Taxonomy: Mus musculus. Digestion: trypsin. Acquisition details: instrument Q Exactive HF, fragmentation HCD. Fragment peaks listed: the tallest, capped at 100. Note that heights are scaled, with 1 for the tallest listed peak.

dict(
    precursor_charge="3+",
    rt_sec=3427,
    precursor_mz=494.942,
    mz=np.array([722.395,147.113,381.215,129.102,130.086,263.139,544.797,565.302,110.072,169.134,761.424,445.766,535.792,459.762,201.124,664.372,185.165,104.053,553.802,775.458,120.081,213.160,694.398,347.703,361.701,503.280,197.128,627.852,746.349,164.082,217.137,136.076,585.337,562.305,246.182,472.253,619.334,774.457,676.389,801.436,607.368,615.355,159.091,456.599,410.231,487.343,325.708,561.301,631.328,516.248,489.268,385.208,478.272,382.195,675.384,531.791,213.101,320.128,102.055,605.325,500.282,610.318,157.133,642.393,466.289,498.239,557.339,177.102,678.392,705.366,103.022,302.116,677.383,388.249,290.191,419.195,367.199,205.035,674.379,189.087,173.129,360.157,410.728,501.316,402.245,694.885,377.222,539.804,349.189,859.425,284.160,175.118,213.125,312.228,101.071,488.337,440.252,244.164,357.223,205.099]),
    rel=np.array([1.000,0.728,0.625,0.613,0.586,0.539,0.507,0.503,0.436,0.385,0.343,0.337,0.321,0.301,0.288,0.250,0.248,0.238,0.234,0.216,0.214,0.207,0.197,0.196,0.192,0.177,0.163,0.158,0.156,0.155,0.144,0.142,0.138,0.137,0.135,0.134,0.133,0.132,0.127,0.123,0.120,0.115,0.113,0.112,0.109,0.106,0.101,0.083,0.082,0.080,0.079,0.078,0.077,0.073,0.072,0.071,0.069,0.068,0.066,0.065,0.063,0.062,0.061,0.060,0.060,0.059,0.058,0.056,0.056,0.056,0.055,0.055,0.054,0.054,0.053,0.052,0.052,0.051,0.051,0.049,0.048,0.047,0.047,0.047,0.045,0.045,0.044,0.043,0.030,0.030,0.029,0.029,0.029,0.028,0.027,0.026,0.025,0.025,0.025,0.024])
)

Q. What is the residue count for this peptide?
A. 13 residues.

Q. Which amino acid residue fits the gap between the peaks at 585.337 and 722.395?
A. Observed 137.058, residue mass 137.059, matched to histidine (H).

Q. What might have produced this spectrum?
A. N[Deamidated]LSRIHPVSTMVK
Confidence in the match: 98%

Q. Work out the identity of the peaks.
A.
m/z 147.11: y1
m/z 246.18: y2
m/z 377.22: y3
m/z 478.27: y4
m/z 565.30: y5
m/z 664.37: y6
m/z 761.42: y7
m/z 381.22: y7++
m/z 627.85: y11++
m/z 456.60: y12+++
m/z 472.25: b4
m/z 585.34: b5
m/z 722.40: b6
m/z 361.70: b6++
m/z 410.23: b7++
m/z 459.76: b8++
m/z 503.28: b9++
m/z 553.80: b10++
m/z 129.10: y1-H2O
m/z 130.09: y1-NH3
m/z 705.37: b6-NH3
m/z 801.44: b7-H2O
m/z 544.80: b10-H2O++
m/z 610.32: b11-H2O++
m/z 201.12: a2
m/z 557.34: a5
m/z 694.40: a6
m/z 489.27: precursor-NH3+++
m/z 169.13: int. PV-CO
m/z 189.09: int. ST
m/z 197.13: int. PV
m/z 284.16: int. PVS
m/z 302.12: int. STM-H2O
m/z 320.13: int. STM
m/z 357.22: int. LSR
m/z 385.21: int. PVST
m/z 419.20: int. VSTM
m/z 516.25: int. PVSTM
m/z 104.05: M immonium
m/z 110.07: H immonium